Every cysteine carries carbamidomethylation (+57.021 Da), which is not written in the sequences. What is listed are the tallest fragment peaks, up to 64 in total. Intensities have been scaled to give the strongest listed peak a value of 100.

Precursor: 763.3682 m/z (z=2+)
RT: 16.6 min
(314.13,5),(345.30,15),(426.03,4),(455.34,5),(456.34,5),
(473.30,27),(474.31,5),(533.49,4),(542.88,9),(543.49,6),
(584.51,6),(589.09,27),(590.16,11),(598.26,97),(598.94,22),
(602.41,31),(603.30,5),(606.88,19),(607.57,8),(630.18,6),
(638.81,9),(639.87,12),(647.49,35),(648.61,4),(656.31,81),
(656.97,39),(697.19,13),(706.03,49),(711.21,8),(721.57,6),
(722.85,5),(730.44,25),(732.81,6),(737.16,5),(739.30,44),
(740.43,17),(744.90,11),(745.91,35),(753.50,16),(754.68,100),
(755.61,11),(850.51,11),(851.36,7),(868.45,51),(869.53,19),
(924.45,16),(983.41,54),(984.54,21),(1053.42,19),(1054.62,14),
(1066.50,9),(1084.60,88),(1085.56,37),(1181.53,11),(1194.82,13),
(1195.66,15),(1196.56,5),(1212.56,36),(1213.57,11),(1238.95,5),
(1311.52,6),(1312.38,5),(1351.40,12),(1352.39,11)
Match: DVVQTDEHEQGLR
Certainty: 99%
Bond coverage: 10 of 12
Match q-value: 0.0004
From protein: 3-dehydroquinate synthase (aroB, A0A5D0WNC4)
Species: Acetobacterium wieringae
Measured neutral mass: 1524.722 Da
Ions assigned:
754.68 p-H2O^2
1084.60 y9
656.31 y11^2
983.41 y8
868.45 y7
706.03 y12^2
739.30 y6
1085.56 y9 M+1
1212.56 y10
647.49 y11-H2O^2
602.41 y5
473.30 y4
984.54 y8 M+1
869.53 y7 M+1
606.88 y10^2
1053.42 b9
740.43 y6 M+1
924.45 b8
345.30 y3
1181.53 b10
1213.57 y10 M+1
850.51 y7-H2O
542.88 y9^2
1066.50 y9-H2O
1311.52 y11
314.13 b3
456.34 y4-NH3
474.31 y4 M+1
1312.38 y11 M+1
455.34 y4-H2O
603.30 y5 M+1

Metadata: Species in the dataset: Acetobacterium wieringae and Anaerotignum neopropionicum DSM 3847. The study asks how a synthetic co-culture of the carboxydotrophic acetogen Acetobacterium wieringae strain JM and the propionigenic Anaerotignum neopropionicum converts carbon monoxide into propionate. Co-cultures grown on CO with acetate were sampled for proteomics at the acetogenic phase (day 4) and at later propionigenic phases (days 11 and 15); gel lanes were cut into slices and measured separately. Recorded for this sample: strain: Acetobacterium wieringae strain JM + Anaerotignum neopropionicum DSM 3847; material: cell pellet; treatment: carbon monoxide with 20 mM acetate; medium: basal medium with 1 mM formate, 0.1 g/L yeast extract, 20 mM acetate, CO/N2/CO2 (50:30:20) headspace; time: day 15; extract: SDS lysate, in-gel trypsin digest; fraction: gel slice 1. Digestion of the proteins employed trypsin. Instrument: LTQ Orbitrap; fragmentation: CID. Expect fragment mass errors of up to 0.5 m/z.